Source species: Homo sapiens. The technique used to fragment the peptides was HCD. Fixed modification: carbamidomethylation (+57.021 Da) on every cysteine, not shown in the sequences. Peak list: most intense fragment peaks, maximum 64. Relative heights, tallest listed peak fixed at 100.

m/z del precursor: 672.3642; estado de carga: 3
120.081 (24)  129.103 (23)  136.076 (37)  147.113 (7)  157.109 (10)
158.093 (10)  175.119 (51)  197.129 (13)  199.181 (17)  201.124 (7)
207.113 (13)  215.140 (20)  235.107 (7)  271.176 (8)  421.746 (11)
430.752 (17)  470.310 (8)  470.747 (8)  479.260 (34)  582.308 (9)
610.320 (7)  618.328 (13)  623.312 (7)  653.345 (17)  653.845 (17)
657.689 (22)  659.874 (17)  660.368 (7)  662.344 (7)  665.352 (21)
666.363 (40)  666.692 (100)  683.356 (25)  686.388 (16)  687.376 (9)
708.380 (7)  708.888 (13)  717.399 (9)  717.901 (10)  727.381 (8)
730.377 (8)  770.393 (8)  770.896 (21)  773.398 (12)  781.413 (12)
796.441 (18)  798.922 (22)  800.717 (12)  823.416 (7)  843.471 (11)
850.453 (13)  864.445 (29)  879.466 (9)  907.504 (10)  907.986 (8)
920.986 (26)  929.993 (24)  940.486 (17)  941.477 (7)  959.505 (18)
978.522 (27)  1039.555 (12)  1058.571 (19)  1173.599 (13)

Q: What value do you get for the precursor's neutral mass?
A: Computed: 2014.071 Da. Method: (m/z − 1.00728) × 3.

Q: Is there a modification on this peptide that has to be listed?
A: None.

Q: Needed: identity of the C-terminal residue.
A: Arginine, written R.

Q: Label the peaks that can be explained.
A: y1 +R = 175.119; y4 +YML = 582.308; y5 +T = 683.356; y6 +L = 796.441; y7 +Y = 959.505; y8 +V = 1058.571; y9 +D = 1173.599; y10++ +R = 665.352; y12++ +SE = 773.398; y14++ +IV = 879.466; y15++ +T = 929.993; b4 = 470.310; b6 +SE = 686.388; b7++ +R = 421.746; b8++ +D = 479.260; b12++ = 717.399; b13++ +Y = 798.922; b14++ +M = 864.445; b15++ +L = 920.986; y1-H2O = 157.109; y1-NH3 = 158.093; y2-NH3 = 271.176; b8-NH3 = 940.486; b8-NH3++ = 470.747; b9-NH3 = 1039.555; b12-H2O++ = 708.380; p-H2O+++ = 666.363; p-NH3+++ = 666.692; TI-H2O internal = 197.129; TI internal = 215.140; immonium Y = 136.076; b12++ 13C = 717.901

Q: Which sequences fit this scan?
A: RTIVSERDVYLTYMLR (99%)

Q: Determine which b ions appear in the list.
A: b4, b6, b7, b8, b12, b13, b14 and b15.